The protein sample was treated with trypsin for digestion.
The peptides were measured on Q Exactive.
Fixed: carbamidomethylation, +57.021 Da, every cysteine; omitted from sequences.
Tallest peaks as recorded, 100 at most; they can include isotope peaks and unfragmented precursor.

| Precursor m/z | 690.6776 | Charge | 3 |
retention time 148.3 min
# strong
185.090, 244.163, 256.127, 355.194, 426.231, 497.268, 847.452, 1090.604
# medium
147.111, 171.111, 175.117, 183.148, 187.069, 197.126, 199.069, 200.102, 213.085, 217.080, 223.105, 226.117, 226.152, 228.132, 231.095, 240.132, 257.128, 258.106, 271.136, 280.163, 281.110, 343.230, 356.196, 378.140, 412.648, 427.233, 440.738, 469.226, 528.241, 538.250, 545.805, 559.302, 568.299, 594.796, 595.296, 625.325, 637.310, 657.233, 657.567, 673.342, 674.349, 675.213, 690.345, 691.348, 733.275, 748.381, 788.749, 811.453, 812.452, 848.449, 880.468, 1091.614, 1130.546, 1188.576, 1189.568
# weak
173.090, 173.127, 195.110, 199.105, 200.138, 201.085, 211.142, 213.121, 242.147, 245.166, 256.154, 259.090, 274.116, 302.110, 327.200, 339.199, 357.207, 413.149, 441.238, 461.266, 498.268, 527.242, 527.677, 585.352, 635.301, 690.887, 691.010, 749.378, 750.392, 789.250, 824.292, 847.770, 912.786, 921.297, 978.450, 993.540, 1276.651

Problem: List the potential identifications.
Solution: (+42.01)-AAAVAAAGAGEPLS(+79.97)PEELVPK (prob. 99%)

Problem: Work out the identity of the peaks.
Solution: 147.111 -> y1, 171.111 -> internal-AV, 183.148 -> internal-PL-CO, 185.090 -> b2, 187.069 -> internal-GE, 197.126 -> internal-VP, 200.102 -> internal-AAG, 211.142 -> internal-PL, 226.152 -> y2-H2O, 228.132 -> a3, 231.095 -> internal-EE-CO, 242.147 -> internal-AAV, 244.163 -> y2, 245.166 -> y2 M+1, 256.127 -> b3, 257.128 -> b3 M+1, 258.106 -> internal-AGE, 259.090 -> internal-EE, 271.136 -> internal-AAAG, 327.200 -> a4, 343.230 -> y3, 355.194 -> b4, 356.196 -> b4 M+1, 378.140 -> internal-PLS(+79.97), 426.231 -> b5, 427.233 -> b5 M+1, 440.738 -> y8-H3PO4++, 441.238 -> y8-H3PO4++ M+1, 469.226 -> internal-PEEL, 497.268 -> b6, 498.268 -> b6 M+1, 545.805 -> y10-H3PO4++, 568.299 -> b7, 585.352 -> y5, 594.796 -> y10++, 595.296 -> y10++ M+1, 625.325 -> b8, 733.275 -> internal-PLS(+79.97)PEE, 811.453 -> y7, 812.452 -> y7 M+1, 880.468 -> y8-H3PO4, 978.450 -> y8, 993.540 -> y9-H3PO4, 1090.604 -> y10-H3PO4, 1091.614 -> y10-H3PO4 M+1, 1188.576 -> y10, 1276.651 -> y12-H3PO4

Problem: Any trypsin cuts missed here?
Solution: No missed cleavages.